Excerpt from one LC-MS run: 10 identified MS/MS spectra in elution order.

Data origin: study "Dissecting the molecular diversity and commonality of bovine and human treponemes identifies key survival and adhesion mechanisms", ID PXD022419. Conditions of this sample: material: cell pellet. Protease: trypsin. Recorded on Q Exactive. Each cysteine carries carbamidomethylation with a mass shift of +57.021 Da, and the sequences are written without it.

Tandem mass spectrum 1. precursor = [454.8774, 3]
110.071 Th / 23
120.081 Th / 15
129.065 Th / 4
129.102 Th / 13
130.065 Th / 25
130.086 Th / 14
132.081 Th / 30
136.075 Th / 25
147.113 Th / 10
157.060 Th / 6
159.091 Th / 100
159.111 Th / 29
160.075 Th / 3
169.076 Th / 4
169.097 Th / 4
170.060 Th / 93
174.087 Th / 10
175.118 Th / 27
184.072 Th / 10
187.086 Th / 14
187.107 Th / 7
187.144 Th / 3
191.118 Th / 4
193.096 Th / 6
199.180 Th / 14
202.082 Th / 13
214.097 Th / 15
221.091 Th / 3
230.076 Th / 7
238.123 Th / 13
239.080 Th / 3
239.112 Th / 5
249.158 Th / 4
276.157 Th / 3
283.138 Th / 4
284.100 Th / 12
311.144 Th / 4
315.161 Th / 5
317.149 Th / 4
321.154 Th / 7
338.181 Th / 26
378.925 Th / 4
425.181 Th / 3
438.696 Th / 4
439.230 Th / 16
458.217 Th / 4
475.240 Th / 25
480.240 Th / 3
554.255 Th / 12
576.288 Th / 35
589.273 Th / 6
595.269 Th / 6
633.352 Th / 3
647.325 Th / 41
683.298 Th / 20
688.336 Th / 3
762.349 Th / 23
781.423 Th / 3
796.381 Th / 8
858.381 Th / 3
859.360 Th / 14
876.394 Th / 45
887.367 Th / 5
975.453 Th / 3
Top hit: WNSVNDATHYR 0.99
PTMs: none; Monoisotopic mass: 1361.6113 Da; Precursor mass error: -0.7 ppm; Bond coverage: 8 of 10; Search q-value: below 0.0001
Assignments: y1 (175.118) | y2 (338.181) | y3 (475.240) | y3^2 (238.123) | y4 (576.288) | y5 (647.325) | y6 (762.349) | y7 (876.394) | y7^2 (438.696) | y8 (975.453) | y2-NH3 (321.154) | y3-NH3 (458.217) | y5-H2O^2 (315.161) | y7-H2O (858.381) | y7-NH3 (859.360) | b2-NH3 (284.100) | internal SV-CO (159.111) | internal SV-H2O (169.097) | internal NS-CO (174.087) | internal NS-H2O (184.072) | internal SV (187.107) | internal NS (202.082) | internal ND (230.076) | internal TH (239.112) | imm(H) (110.071) | imm(Y) (136.075) | imm(W) (159.091)

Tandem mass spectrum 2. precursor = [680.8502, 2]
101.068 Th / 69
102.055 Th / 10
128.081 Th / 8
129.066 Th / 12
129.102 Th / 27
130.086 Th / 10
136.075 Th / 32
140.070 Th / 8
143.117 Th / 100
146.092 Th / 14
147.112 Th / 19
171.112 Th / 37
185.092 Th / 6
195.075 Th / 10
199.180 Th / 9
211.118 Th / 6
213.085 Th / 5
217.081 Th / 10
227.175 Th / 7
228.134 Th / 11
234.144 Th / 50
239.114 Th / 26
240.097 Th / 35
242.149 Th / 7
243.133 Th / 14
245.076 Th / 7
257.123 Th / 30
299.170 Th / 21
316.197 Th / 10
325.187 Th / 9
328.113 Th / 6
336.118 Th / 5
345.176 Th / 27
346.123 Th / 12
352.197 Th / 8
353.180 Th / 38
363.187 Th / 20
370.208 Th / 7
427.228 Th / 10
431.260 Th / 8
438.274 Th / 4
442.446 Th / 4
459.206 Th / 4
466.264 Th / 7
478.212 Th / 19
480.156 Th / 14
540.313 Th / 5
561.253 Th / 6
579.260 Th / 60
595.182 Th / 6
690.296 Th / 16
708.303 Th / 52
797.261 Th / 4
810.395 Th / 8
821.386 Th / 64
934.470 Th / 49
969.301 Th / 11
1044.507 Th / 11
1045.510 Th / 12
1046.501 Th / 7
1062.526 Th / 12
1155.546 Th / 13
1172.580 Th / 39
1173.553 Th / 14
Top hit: AVQQLLETDESK 0.99
PTMs: none; Monoisotopic mass: 1359.6882 Da; Precursor mass error: -1.7 ppm; Bond coverage: 10 of 11; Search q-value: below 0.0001
Assignments: y1 (147.112) | y2 (234.144) | y3 (363.187) | y4 (478.212) | y5 (579.260) | y6 (708.303) | y7 (821.386) | y8 (934.470) | y9 (1062.526) | b2 (171.112) | b3 (299.170) | b4 (427.228) | b5 (540.313) | y1-H2O (129.102) | y1-NH3 (130.086) | y3-H2O (345.176) | y5-H2O (561.253) | y6-H2O (690.296) | y9-NH3 (1045.510) | y10-H2O (1172.580) | y10-NH3 (1173.553) | a2 (143.117) | internal LL-CO (199.180) | internal TD (217.081) | internal LL (227.175) | internal VQ (228.134) | internal QL (242.149) | internal LE (243.133) | internal DE (245.076) | internal QQ (257.123) | internal ETD-H2O (328.113) | internal ETD (346.123) | internal QQL (370.208) | internal LETD (459.206) | imm(E) (102.055)

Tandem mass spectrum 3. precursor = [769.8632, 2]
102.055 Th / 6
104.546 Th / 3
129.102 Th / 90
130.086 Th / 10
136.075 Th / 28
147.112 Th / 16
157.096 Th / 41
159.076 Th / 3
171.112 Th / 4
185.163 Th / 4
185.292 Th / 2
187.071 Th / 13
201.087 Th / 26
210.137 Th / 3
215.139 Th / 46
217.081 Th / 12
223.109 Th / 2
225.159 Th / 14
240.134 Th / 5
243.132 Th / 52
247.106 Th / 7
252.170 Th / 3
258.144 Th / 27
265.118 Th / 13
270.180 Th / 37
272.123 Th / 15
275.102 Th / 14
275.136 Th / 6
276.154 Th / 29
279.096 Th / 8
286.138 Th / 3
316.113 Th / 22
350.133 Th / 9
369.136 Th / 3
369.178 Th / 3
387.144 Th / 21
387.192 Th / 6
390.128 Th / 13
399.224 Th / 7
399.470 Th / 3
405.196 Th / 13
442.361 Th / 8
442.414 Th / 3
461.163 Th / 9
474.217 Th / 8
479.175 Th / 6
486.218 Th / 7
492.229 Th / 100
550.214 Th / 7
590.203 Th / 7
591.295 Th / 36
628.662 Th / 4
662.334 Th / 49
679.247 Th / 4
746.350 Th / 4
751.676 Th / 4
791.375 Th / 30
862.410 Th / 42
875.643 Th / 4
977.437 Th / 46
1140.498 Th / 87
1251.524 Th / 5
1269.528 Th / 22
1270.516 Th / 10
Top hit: GVIEYDAEAVSEEK 0.99
PTMs: none; Monoisotopic mass: 1537.7148 Da; Precursor mass error: -1.9 ppm; Bond coverage: 12 of 13; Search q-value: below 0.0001
Assignments: y1 (147.112) | y2 (276.154) | y3 (405.196) | y4 (492.229) | y5 (591.295) | y6 (662.334) | y7 (791.375) | y8 (862.410) | y9 (977.437) | y10 (1140.498) | b2 (157.096) | b3 (270.180) | b4 (399.224) | y1-NH3 (130.086) | y2-H2O (258.144) | y4-H2O (474.217) | y11-H2O (1251.524) | b3-H2O (252.170) | a2 (129.102) | internal DA-CO (159.076) | internal AV (171.112) | internal DA (187.071) | internal AE (201.087) | internal IE-CO (215.139) | internal SE (217.081) | internal IE (243.132) | internal AEA (272.123) | internal YD (279.096) | internal DAE (316.113) | internal YDA (350.133) | internal EYDA (479.175) | imm(E) (102.055) | imm(Y) (136.075)

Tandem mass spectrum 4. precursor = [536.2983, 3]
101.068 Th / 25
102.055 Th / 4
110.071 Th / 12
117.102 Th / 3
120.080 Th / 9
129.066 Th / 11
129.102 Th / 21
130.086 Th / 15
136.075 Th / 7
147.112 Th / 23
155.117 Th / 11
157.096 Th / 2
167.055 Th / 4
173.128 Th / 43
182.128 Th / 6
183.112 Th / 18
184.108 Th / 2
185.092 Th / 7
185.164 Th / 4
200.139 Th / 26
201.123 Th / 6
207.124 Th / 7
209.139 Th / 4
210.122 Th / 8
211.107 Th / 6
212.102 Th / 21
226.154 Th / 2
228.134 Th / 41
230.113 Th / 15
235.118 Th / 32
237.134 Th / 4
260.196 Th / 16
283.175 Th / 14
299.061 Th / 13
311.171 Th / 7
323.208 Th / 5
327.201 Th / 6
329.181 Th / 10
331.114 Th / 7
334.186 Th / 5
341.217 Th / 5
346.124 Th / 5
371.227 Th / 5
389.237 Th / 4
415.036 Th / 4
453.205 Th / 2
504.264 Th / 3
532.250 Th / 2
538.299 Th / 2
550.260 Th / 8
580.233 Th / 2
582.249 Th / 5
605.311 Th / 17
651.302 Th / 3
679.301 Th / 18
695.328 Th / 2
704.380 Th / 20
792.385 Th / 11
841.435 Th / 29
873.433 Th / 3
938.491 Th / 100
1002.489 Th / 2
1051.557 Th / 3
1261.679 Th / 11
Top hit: GATVQVIPHVTDEIK 0.99
PTMs: none; Monoisotopic mass: 1605.8726 Da; Precursor mass error: +0.3 ppm; Bond coverage: 11 of 14; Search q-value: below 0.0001
Assignments: y1 (147.112) | y2 (260.196) | y3 (389.237) | y4 (504.264) | y5 (605.311) | y6 (704.380) | y7 (841.435) | y8 (938.491) | b2 (129.066) | b3 (230.113) | b4 (329.181) | y1-H2O (129.102) | y1-NH3 (130.086) | y3-H2O (371.227) | y11-NH3 (1261.679) | b3-H2O (212.102) | b4-H2O (311.171) | b6-H2O (538.299) | internal TV-CO (173.128) | internal TV-H2O (183.112) | internal VQ-CO (200.139) | internal TV (201.123) | internal PH-CO (207.124) | internal HV-CO (209.139) | internal VQ (228.134) | internal PH (235.118) | internal HV (237.134) | internal VQV (327.201) | internal PHV (334.186) | internal QVI (341.217) | internal TDE (346.124) | internal HVTD (453.205) | internal PHVTD (550.260) | internal PHVTDE (679.301) | imm(E) (102.055) | imm(H) (110.071)

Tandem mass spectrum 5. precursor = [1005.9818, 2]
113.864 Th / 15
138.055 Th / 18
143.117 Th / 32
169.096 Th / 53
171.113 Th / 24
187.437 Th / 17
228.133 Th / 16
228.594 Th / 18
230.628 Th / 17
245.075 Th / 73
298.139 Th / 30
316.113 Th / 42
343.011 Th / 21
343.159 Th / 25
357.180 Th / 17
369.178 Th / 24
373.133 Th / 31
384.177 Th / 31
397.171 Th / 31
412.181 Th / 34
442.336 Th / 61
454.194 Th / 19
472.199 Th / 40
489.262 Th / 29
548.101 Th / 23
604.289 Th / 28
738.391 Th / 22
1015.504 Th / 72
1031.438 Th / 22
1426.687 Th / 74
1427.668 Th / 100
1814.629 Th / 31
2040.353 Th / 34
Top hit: EDAVGIPAENPNLSDDVQK 0.90
PTMs: none; Monoisotopic mass: 2009.9542 Da; Precursor mass error: -2.6 ppm; Bond coverage: 7 of 18; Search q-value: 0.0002
Assignments: y4 (489.262) | y5 (604.289) | y9 (1015.504) | y13 (1426.687) | b2 (245.075) | b3 (316.113) | b5 (472.199) | b4-H2O (397.171) | b5-H2O (454.194) | internal AVG (228.133) | internal PAE (298.139) | internal DVQ (343.159) | internal PAEN (412.181)

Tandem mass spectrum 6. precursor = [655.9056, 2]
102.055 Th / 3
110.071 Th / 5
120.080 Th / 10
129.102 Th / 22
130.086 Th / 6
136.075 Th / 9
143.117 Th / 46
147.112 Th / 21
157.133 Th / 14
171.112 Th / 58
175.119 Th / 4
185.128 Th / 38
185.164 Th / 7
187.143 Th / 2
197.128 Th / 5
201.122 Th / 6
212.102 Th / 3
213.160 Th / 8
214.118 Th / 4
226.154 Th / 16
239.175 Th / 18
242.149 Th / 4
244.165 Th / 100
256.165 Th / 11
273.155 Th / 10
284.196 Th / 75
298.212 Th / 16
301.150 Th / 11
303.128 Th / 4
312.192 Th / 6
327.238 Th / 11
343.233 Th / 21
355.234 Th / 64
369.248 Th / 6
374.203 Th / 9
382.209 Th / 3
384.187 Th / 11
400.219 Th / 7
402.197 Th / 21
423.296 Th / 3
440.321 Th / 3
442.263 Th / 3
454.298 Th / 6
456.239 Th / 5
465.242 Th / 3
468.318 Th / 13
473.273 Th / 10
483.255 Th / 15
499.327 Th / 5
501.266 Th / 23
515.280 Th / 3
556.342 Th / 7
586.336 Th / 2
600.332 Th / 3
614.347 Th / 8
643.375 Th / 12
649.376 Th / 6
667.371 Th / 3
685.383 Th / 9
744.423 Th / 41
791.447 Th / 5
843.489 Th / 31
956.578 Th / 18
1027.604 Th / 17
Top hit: AVIALVTSGGVVPK 0.99
PTMs: none; Monoisotopic mass: 1309.7969 Da; Precursor mass error: -0.2 ppm; Bond coverage: 11 of 13; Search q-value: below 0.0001
Assignments: y1 (147.112) | y2 (244.165) | y3 (343.233) | y5 (499.327) | y6 (556.342) | y7 (643.375) | y8 (744.423) | y9 (843.489) | y10 (956.578) | y11 (1027.604) | b2 (171.112) | b3 (284.196) | b4 (355.234) | b5 (468.318) | y1-H2O (129.102) | y1-NH3 (130.086) | y2-H2O (226.154) | a2 (143.117) | a4 (327.238) | a5 (440.321) | internal IA-CO (157.133) | internal IA (185.128) | internal VI-CO (185.164) | internal VP (197.128) | internal VT (201.122) | internal VI (213.160) | internal GGV (214.118) | internal GVV (256.165) | internal IAL (298.212) | internal SGGV (301.150) | internal TSGG (303.128)

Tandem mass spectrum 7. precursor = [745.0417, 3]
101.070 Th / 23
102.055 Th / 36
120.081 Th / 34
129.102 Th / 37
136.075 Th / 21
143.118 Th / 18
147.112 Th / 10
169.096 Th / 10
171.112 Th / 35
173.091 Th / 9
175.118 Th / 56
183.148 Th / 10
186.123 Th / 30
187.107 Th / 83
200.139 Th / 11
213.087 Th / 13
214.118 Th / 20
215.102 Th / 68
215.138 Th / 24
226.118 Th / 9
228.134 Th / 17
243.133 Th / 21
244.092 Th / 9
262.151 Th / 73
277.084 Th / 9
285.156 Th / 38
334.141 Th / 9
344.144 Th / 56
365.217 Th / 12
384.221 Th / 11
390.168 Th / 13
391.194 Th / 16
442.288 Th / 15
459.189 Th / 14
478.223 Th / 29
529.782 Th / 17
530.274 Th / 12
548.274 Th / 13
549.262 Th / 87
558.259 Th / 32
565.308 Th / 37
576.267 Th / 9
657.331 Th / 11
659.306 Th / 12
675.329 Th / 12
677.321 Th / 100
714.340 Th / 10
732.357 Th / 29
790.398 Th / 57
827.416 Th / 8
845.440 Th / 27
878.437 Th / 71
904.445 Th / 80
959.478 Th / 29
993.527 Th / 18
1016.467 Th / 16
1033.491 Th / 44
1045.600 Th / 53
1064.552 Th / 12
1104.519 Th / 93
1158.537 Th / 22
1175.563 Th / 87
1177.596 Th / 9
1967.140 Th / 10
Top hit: LEM(ox)SVVGINVAAENLQASESR 0.99
PTMs: oxidation on M3; Monoisotopic mass: 2232.1056 Da; Precursor mass error: -1.0 ppm; Bond coverage: 18 of 20; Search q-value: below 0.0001
Assignments: y1 (175.118) | y2 (262.151) | y3 (391.194) | y4 (478.223) | y5 (549.262) | y6 (677.321) | y7 (790.398) | y8 (904.445) | y9 (1033.491) | y10 (1104.519) | y11 (1175.563) | b2 (243.133) | b3 (390.168) | b5 (576.267) | b6 (675.329) | b7 (732.357) | b8 (845.440) | b9 (959.478) | y6-H2O (659.306) | y9-NH3 (1016.467) | y11-NH3 (1158.537) | b4-H2O (459.189) | b5-H2O (558.259) | b6-H2O (657.331) | b7-H2O (714.340) | a2 (215.138) | a5 (548.274) | internal GI-CO (143.118) | internal SV-H2O (169.096) | internal GI (171.112) | internal NV-CO (186.123) | internal SV (187.107) | internal IN-CO (200.139) | internal NV (214.118) | internal IN (228.134) | internal EN (244.092) | internal EM(ox) (277.084) | internal GIN (285.156) | internal M(ox)SV (334.141) | internal VGIN (384.221) | imm(Q) (101.070) | imm(E) (102.055)

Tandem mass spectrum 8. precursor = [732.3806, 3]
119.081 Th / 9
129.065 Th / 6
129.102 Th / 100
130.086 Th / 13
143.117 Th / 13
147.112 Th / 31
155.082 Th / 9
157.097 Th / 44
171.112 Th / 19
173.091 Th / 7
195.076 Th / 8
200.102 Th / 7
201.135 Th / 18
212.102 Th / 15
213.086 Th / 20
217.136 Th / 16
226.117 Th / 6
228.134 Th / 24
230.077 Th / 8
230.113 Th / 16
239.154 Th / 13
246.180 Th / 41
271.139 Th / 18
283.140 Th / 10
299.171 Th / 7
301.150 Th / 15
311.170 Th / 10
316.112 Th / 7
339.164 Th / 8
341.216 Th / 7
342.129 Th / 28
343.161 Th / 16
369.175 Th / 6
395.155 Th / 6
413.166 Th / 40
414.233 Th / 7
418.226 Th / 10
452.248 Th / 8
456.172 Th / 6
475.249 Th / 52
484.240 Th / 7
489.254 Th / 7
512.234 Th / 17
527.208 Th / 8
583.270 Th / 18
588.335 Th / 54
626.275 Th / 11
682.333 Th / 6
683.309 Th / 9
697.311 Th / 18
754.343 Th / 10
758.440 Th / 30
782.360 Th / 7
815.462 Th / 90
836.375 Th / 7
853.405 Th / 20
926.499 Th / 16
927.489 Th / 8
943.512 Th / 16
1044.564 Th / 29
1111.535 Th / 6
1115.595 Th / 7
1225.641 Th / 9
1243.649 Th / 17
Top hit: GVNPDEAVAVGAATQGGILGGDVK 0.99
PTMs: none; Monoisotopic mass: 2194.1230 Da; Precursor mass error: -1.4 ppm; Bond coverage: 16 of 23; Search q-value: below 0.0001
Assignments: y1 (147.112) | y2 (246.180) | y4 (418.226) | y5 (475.249) | y6 (588.335) | y8 (758.440) | y9 (815.462) | y10 (943.512) | y11 (1044.564) | y12 (1115.595) | y14 (1243.649) | b2 (157.097) | b3 (271.139) | b7 (683.309) | b8 (782.360) | b9 (853.405) | y1-NH3 (130.086) | y10-NH3 (926.499) | y14-H2O (1225.641) | b9-NH3 (836.375) | a2 (129.102) | internal GA (129.065) | internal AV-CO (143.117) | internal AT-H2O (155.082) | internal AV (171.112) | internal AT (173.091) | internal GAA (200.102) | internal NP (212.102) | internal PD (213.086) | internal AVG (228.134) | internal GGD (230.077) | internal TQ (230.113) | internal ATQ-H2O (283.140) | internal AVGA (299.171) | internal ATQ (301.150) | internal VNP (311.170) | internal DEA (316.112) | internal AVAV (341.216) | internal PDE (342.129) | internal LGGD (343.161) | internal PDEA (413.166) | internal NPDE (456.172) | internal PDEAV (512.234) | internal PDEAVA (583.270)

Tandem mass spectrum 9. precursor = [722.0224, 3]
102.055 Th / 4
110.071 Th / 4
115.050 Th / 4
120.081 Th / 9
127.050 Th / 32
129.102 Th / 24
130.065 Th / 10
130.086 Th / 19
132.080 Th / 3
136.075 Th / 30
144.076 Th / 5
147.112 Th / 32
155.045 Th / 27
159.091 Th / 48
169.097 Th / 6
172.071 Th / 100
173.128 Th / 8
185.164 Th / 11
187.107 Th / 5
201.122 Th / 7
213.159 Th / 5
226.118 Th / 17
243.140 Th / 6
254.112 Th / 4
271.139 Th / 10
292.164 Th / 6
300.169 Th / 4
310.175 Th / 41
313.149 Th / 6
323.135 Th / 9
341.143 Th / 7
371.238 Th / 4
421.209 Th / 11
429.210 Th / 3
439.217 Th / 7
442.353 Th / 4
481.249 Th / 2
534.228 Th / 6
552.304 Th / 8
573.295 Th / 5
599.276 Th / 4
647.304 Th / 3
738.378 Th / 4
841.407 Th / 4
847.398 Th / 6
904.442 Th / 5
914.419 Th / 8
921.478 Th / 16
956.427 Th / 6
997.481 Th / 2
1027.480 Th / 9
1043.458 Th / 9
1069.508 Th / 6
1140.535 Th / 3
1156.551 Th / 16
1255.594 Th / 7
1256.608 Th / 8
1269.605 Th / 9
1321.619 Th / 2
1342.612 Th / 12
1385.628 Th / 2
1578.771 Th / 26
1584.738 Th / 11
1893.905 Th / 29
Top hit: GNVSLDTRPEDELWLEYK 0.99
PTMs: none; Monoisotopic mass: 2163.0484 Da; Precursor mass error: -1.4 ppm; Bond coverage: 10 of 17; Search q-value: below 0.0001
Assignments: y1 (147.112) | y2 (310.175) | y3 (439.217) | y4 (552.304) | y5 (738.378) | y10 (1321.619) | y12 (1578.771) | y13^2 (847.398) | y15 (1893.905) | b2 (172.071) | b3 (271.139) | y1-H2O (129.102) | y1-NH3 (130.086) | y2-H2O (292.164) | y3-H2O (421.209) | b2-NH3 (155.045) | b3-NH3 (254.112) | b4-NH3 (341.143) | a2 (144.076) | internal VS-H2O (169.097) | internal SL-CO (173.128) | internal VS (187.107) | internal SL (201.122) | internal LW (300.169) | internal ELW (429.210) | imm(E) (102.055) | imm(Y) (136.075) | imm(W) (159.091)

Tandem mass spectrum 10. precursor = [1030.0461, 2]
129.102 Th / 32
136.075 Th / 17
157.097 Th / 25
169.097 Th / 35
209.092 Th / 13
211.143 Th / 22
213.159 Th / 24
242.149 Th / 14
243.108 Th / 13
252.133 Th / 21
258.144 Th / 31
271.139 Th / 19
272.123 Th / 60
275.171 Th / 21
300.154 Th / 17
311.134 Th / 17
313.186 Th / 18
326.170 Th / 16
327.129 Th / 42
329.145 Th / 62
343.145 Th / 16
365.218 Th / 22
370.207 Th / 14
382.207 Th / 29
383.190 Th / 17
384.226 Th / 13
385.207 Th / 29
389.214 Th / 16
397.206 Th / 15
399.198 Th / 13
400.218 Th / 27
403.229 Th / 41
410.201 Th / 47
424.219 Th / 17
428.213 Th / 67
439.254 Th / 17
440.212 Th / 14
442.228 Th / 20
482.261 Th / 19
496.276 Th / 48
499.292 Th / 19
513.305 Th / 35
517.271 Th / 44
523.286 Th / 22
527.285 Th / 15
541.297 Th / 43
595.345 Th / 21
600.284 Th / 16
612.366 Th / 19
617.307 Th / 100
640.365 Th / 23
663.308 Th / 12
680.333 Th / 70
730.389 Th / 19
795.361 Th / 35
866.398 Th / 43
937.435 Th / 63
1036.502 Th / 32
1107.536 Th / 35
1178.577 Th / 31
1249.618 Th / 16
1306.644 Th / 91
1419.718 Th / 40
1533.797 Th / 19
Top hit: VGVGDVLIGAAAVAADYNGAQK 0.99
PTMs: none; Monoisotopic mass: 2058.0746 Da; Precursor mass error: +1.5 ppm; Bond coverage: 17 of 21; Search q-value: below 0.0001
Assignments: y2 (275.171) | y4 (403.229) | y5 (517.271) | y6 (680.333) | y7 (795.361) | y8 (866.398) | y9 (937.435) | y10 (1036.502) | y11 (1107.536) | y12 (1178.577) | y13 (1249.618) | y14 (1306.644) | y15 (1419.718) | b2 (157.097) | b4 (313.186) | b5 (428.213) | b6 (527.285) | b7 (640.365) | y2-NH3 (258.144) | y6-NH3 (663.308) | b5-H2O (410.201) | a2 (129.102) | a5 (400.218) | a7 (612.366) | internal VL (213.159) | internal IGA (242.149) | internal NGA (243.108) | internal GAAA (271.139) | internal VGD (272.123) | internal GVGD (329.145) | internal GDVL (385.207) | imm(Y) (136.075)